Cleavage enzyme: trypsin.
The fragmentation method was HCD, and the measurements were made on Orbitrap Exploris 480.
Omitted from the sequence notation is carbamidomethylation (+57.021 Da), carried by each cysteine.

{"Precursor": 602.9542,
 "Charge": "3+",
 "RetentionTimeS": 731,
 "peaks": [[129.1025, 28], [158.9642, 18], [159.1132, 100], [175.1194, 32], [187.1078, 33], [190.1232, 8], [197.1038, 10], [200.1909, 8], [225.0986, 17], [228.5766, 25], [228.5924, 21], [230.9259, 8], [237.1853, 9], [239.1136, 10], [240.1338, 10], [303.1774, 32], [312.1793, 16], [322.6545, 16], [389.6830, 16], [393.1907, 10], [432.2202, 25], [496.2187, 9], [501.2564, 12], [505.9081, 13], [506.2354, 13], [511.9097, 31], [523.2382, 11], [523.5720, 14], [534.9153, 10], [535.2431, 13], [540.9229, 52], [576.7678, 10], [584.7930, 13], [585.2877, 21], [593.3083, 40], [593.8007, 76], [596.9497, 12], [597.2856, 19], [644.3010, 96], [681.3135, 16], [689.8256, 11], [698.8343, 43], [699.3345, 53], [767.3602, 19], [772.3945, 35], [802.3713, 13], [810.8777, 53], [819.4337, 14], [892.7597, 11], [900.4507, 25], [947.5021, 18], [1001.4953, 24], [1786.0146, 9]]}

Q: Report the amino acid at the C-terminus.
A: The residue is arginine (R).

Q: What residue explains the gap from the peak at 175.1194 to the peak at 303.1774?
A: Gap: 128.0580 | Match: glutamine (Q) | Residue mass: 128.0586

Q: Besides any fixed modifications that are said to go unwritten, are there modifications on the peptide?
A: None.

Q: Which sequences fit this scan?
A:
1. SVSHGSNHTQKPDEQR	almost certain, 99%

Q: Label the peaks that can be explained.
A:
- a2, 159.11
- y1, 175.12
- b2, 187.11
- int SH-CO, 197.10
- int SH, 225.10
- int HT, 239.11
- y2, 303.18
- y5^2+, 322.65
- b4-H2O, 393.19
- y3, 432.22
- y8^2+, 501.26
- y13^3+, 511.91
- y14^3+, 540.92
- precursor-H2O^3+, 596.95
- precursor-NH3^3+, 597.29
- y5, 644.30
- y12-H2O^2+, 689.83
- y12^2+, 698.83
- y12^2+ isotope, 699.33
- y13^2+, 767.36
- y6, 772.39
- y14-NH3^2+, 802.37
- y14^2+, 810.88
- y7, 900.45
- y8, 1001.50